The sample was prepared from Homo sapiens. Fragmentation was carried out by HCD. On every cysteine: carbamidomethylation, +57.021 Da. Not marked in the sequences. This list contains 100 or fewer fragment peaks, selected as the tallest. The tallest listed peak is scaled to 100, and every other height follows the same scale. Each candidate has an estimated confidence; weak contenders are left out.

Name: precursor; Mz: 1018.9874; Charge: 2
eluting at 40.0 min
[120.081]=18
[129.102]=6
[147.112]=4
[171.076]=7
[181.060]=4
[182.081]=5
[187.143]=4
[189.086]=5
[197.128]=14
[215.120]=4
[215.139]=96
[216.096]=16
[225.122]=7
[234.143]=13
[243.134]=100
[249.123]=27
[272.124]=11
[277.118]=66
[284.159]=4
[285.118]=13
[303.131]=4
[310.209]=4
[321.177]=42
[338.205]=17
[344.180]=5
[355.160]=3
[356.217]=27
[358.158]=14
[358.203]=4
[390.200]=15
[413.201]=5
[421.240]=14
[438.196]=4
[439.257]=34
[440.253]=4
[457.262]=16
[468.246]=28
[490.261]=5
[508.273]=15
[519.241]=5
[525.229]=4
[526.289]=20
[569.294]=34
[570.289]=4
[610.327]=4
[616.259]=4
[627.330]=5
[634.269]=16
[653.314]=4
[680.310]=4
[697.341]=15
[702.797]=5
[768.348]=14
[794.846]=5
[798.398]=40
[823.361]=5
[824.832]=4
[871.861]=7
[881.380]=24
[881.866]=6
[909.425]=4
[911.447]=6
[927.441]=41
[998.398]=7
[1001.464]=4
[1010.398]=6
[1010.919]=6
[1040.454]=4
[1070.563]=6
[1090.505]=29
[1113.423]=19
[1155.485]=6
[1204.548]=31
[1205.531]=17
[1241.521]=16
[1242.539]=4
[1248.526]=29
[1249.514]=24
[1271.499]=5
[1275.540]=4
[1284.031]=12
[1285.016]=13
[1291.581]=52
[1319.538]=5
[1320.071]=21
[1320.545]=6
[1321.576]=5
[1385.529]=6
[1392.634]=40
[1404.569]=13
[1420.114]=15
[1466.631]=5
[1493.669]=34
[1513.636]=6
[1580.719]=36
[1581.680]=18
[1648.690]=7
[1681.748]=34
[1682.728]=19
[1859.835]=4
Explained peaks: imm F (120.081); y1-H2O (129.102); y1 (147.112); internal TS-H2O (171.076); internal TS (189.086); a2 (215.139); b2-H2O (225.122); y2 (234.143); b2 (243.134); internal TF (249.123); internal TSN-H2O (285.118); internal TSN (303.131); y3 (321.177); b3-H2O (338.205); b3 (356.217); b4-H2O (439.257); b4 (457.262); y4 (468.246); b5-H2O (526.289); y5 (569.294); b6-H2O (627.330); y6 (697.341); y7 (798.398); y8-H2O (909.425); y8 (927.441); y9 (1090.505); y10 (1204.548); y11 (1291.581); y12 (1392.634); y13 (1493.669); y14 (1580.719); y15 (1681.748)
What it could be:
1) EIITSTTSNYETQTFSSK (very strong)
Modifications: none; Monoisotopic mass: 2035.9586 Da; Precursor error: +0.8 ppm; Intensity explained: 57%; Measured neutral mass: 2035.960 Da